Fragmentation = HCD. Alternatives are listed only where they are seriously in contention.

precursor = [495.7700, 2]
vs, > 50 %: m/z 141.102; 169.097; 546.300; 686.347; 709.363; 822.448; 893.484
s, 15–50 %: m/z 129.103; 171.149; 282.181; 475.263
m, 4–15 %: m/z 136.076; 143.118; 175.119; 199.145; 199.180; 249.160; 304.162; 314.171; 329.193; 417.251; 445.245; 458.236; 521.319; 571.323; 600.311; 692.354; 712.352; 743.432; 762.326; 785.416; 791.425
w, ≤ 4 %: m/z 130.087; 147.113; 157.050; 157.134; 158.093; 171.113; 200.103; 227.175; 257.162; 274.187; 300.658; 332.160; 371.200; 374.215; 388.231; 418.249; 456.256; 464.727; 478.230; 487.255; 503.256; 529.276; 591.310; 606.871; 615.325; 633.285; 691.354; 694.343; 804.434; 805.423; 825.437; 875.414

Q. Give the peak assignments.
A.
Imm-Y	136.076
a2	141.102
y1-NH3	158.093
b2	169.097
y1	175.119
y2-NH3	257.162
y2	274.187
b3	282.181
y3-NH3	371.200
y3	388.231
a4	417.251
b4	445.245
y4-NH3	458.236
y4	475.263
prec-NH3^2+	487.255
y5-NH3	529.276
y5	546.300
y6-H2O	691.354
y6	709.363
y7-H2O	804.434
y7-NH3	805.423
y7	822.448
y8	893.484

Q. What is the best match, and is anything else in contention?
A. PALYASNVR
Assignment confidence: 0.99
Also possible: nothing close

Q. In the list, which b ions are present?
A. b2, b3 and b4.